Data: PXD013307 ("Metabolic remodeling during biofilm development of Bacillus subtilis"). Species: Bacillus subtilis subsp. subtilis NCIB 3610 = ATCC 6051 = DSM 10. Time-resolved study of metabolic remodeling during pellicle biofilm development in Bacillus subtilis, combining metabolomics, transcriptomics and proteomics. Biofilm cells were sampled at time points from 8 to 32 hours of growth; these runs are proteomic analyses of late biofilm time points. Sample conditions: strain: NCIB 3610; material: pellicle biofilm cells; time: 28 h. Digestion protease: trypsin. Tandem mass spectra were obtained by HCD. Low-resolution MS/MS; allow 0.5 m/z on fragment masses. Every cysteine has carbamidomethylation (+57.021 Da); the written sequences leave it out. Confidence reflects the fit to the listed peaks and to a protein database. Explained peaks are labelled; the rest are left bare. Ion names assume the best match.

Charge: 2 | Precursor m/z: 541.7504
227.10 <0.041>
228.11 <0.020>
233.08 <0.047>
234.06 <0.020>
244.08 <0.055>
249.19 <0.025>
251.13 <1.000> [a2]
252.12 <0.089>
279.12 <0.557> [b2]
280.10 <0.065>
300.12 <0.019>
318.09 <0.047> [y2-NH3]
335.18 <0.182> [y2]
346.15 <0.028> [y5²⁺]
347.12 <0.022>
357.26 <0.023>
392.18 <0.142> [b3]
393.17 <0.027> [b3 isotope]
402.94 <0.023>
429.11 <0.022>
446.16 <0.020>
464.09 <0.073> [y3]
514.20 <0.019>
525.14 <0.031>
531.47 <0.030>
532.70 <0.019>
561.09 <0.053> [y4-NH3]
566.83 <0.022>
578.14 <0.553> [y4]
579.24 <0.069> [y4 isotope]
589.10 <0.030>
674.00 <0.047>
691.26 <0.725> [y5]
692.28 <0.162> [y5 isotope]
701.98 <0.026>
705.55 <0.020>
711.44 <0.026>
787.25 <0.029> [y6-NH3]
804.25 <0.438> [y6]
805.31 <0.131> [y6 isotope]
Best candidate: DYLLNECR, probability 0.99
Calculated monoisotopic mass: 1081.4862 Da
Error: +0.0 ppm
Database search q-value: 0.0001
Organism: Bacillus subtilis